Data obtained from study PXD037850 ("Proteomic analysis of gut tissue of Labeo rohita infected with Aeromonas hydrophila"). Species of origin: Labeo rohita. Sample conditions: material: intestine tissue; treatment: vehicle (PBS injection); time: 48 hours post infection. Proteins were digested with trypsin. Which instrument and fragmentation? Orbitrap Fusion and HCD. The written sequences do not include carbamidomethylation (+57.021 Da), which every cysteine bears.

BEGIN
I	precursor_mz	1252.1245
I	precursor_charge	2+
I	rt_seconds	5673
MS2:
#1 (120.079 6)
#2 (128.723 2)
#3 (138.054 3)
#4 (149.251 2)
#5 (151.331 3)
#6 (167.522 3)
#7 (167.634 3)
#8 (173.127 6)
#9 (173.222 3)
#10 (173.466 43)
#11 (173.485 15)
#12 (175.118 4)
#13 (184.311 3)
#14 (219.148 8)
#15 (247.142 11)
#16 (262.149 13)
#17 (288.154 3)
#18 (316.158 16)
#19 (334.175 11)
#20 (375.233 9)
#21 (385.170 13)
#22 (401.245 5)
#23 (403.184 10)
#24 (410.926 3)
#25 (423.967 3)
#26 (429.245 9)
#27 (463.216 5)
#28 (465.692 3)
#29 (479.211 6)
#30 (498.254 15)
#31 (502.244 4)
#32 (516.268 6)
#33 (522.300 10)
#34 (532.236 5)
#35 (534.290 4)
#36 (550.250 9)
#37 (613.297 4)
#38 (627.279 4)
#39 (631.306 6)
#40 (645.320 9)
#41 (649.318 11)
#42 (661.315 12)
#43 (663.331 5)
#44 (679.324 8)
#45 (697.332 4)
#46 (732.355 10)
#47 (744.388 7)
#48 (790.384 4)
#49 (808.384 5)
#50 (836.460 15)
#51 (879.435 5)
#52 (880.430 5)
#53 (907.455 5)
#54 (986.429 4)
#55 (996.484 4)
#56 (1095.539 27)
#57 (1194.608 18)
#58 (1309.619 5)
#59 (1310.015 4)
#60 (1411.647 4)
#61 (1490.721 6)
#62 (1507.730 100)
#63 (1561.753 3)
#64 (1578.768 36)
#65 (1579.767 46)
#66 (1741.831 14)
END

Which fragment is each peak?
mz,ion
175.118,y1
262.149,y2
375.233,y3
522.300,y4
836.460,y7
1095.539,y10
1507.730,y14
1578.768,y15
1741.831,y16
247.142,b2
334.175,b3
534.290,b5
649.318,b6
1194.608,b11
1309.619,b12
697.332,y13-NH3²⁺
1561.753,y15-NH3
429.245,b4-H2O
631.306,b6-H2O
744.388,b7-H2O
907.455,b8-H2O
219.148,a2
288.154,internal SIS
385.170,internal APTD
463.216,internal DLYA
479.211,internal SDLY
120.079,imm F
1579.767,y15 13C

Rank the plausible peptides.
FVSISDLYAPTDVGSDSQVFISR
Confidence: very strong, 99%

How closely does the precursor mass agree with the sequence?
+2.6 ppm, based on a calculated m/z of 1252.1212.